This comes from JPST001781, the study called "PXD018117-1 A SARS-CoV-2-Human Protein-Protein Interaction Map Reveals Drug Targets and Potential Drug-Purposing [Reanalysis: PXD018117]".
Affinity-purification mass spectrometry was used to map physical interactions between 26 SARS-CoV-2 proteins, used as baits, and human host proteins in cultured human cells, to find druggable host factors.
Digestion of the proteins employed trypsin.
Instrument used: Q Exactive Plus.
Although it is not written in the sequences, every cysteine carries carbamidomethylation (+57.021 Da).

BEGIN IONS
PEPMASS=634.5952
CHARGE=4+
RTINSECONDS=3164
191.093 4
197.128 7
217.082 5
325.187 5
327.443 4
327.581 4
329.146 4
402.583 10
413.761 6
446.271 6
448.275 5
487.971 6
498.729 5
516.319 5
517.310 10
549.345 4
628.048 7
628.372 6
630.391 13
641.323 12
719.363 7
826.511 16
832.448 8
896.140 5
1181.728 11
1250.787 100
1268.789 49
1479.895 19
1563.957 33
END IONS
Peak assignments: 413.761 -> y8(2+), 446.271 -> y4, 498.729 -> b10(2+), 517.310 -> y5, 630.391 -> y6, 826.511 -> y8
Candidate: ALHQAAAGEM[Oxidation]VLSEALTPVLAASLR
Estimated probability: 60%
Measured neutral mass: 2534.352 Da